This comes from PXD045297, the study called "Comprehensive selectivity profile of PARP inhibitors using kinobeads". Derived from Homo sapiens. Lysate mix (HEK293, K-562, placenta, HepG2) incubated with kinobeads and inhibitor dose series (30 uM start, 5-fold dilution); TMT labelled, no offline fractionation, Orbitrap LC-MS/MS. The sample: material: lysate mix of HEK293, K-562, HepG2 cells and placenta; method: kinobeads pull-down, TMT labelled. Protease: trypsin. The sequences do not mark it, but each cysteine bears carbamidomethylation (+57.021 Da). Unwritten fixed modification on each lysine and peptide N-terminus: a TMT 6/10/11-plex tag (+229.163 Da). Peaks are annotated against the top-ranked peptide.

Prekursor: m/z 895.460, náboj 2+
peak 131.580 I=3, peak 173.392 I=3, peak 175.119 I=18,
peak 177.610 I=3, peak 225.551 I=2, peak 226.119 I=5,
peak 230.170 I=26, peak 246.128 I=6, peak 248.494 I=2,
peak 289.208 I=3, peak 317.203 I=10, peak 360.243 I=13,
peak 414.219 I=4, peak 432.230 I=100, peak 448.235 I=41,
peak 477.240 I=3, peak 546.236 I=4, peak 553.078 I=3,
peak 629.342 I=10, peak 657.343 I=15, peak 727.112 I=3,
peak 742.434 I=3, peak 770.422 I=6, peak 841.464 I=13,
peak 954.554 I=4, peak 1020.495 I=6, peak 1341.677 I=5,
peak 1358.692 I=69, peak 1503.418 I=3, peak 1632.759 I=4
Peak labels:
- y1 +R, 175.119
- y3 +CL, 448.235
- y8, 1020.495
- y11 +PQI, 1358.692
- b1 +S, 317.203
- b2 +D, 432.230
- b4 +PQ, 657.343
- b5 +I, 770.422
- b6 +A, 841.464
- b7 +I, 954.554
- y4-17, 546.236
- y11-17, 1341.677
- b2-18, 414.219
- a1, 289.208
- a5, 742.434
- internal PQ, 226.119
- intact tag, 230.170
Leading candidate: SDPQIAICLDCLR (confidence 0.99)
Modifications: only the fixed ones; Chemical formula: C72[13C]4H129N20[15N]O24S2; Share of listed intensity explained: 85%; Cleavages seen: 8 of 12; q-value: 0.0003; Source protein: Polycomb group RING finger protein 5 (PCGF5, Q86SE9); Residues: 135-147; Protein's organism: Homo sapiens; Neutral mass: 1788.905 Da; Stretches of unproven order: P3-Q4, C8-D10, C11-L12